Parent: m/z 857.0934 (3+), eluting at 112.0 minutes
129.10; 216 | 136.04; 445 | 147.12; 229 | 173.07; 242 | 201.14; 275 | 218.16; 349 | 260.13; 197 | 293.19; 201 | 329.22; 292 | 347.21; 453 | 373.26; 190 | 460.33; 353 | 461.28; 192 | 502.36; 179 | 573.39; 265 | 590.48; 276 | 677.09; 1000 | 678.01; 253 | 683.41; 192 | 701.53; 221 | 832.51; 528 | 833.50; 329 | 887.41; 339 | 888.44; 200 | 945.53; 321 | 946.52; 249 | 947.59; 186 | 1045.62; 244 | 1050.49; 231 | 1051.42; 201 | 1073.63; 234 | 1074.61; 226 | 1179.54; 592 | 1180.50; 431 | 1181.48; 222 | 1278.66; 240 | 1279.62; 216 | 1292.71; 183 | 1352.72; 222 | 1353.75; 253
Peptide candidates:
1. ASDTNREIYEVSMQLMQILEAK - 99%
PTMs: none
Formula: C109H181N29O38S2
Calculated monoisotopic mass: 2568.2564 Da
Intensity explained: 64%
Protein match: Protein furry homolog (Fry, E9Q8I9)
Neutral mass: 2568.258 Da
Explained peaks: y1+ 147.12, y2+ 218.16, y3+ 347.21, y4+ 460.33, y5+ 573.39, y6+ 701.53, y7+ 832.51, y8+ 945.53, y9+ 1073.63, b8+ 887.41, b9+ 1050.49, b10+ 1179.54, b10++ 590.48, b11+ 1278.66, y1-H2O+ 129.10, y2-NH3+ 201.14, y3-H2O+ 329.22, b12++ or y6-H2O+ 683.41, immonium Y 136.04, y7+ M+1 833.50, b8+ M+1 888.44, y8+ M+1 946.52, b10+ M+1 1180.50, b11+ M+1 1279.62

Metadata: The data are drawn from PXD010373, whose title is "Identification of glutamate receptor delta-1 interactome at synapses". The sample was taken from Mus musculus. The study maps proteins that bind the glutamate receptor delta-1 (GluD1) at developing synapses, to explain how it organises inhibitory synapses. GluD1 was immunoprecipitated from synaptic membrane fractions of postnatal day 15 mouse brains in three independent replicates, each compared with a control pull-down using total rabbit IgG. Conditions of this sample: strain: Swiss; material: brain synaptic membrane fraction; time: postnatal day 15; extract: immunoprecipitation, on-bead tryptic digest. The protein sample was treated with trypsin for digestion. Instrument: Orbitrap Fusion Lumos, HCD. Low-resolution MS/MS; allow 0.5 m/z on fragment masses.